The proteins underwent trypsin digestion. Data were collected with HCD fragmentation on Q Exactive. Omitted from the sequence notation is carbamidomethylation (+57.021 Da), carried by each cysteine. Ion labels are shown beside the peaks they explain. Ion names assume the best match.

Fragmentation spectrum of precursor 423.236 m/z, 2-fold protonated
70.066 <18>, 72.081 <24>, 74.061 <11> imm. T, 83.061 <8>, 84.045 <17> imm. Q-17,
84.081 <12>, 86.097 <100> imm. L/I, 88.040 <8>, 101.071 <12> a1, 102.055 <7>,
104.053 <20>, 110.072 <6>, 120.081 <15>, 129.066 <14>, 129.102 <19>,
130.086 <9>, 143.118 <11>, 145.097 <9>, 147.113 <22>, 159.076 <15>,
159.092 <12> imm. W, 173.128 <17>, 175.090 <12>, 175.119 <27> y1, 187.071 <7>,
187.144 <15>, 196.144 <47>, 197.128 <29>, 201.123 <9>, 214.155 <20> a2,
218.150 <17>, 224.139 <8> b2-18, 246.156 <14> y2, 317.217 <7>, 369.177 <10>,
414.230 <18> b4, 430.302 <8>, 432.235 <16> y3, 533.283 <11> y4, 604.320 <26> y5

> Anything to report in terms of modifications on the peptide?
Modifications to report: none.

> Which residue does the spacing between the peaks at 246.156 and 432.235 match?
Between the peaks lies a gap of 186.079, matching tryptophan (W), for which the residue mass is 186.079.

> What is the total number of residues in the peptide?
7 residues long.

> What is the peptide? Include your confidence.
1. QIATWAR, 0.99

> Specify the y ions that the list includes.
y1, y2, y3, y4 and y5.